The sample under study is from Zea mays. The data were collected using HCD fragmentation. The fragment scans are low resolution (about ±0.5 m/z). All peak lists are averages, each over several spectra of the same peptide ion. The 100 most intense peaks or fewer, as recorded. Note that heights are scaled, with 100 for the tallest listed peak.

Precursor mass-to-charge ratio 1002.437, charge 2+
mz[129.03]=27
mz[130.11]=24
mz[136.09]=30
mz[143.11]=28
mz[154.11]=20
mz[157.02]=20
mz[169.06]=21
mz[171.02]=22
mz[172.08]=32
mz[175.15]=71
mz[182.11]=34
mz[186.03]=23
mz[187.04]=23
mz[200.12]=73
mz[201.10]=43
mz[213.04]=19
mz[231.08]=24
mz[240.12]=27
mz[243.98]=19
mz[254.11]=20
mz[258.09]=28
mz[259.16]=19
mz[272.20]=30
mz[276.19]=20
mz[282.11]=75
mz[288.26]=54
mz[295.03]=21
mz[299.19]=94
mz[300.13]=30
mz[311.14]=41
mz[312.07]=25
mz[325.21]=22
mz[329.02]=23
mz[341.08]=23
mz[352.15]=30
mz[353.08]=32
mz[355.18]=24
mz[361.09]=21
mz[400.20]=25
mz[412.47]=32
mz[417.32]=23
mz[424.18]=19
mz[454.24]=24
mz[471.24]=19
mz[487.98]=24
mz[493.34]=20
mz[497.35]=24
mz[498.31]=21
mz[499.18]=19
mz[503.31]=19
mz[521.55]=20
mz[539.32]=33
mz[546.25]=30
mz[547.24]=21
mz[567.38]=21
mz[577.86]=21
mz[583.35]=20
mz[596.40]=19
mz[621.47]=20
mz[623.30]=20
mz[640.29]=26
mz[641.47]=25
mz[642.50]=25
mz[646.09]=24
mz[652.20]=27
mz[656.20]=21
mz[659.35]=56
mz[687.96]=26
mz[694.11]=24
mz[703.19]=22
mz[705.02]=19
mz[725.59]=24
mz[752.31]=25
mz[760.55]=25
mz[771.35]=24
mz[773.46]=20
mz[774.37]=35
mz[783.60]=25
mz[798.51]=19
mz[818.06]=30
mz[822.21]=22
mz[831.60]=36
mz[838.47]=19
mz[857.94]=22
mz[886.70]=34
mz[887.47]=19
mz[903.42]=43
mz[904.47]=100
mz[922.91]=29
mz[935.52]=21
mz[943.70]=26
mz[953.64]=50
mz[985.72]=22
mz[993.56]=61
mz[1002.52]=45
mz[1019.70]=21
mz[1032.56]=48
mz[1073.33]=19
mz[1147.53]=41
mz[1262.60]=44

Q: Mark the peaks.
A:
  175.15 y1 +R
  288.26 y2 +I
  417.32 y3 +E
  546.25 y4 +E
  659.35 y5 +L
  774.37 y6 +D
  903.42 y7 +E
  1032.56 y8 +E
  1147.53 y9 +D
  1262.60 y10 +D
  818.06 y14^2
  200.12 b2 +QA
  299.19 b3 +V
  400.20 y3-NH3
  182.11 b2-H2O
  282.11 b3-NH3
  352.15 b4-H2O
  539.32 b6-NH3
  172.08 a2
  471.24 a5
  993.56 parent-H2O^2

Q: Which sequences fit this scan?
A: QAVAEGADDDEEDLEEIR
Conf.: 99%
Alternatives: none

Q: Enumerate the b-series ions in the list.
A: b2 and b3.

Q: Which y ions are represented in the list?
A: y1, y2, y3, y4, y5, y6, y7, y8, y9, y10 and y14.

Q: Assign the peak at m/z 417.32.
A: At m/z 417.32 the ion is y3, which denotes the last 3 residues (EIR), charge 1+.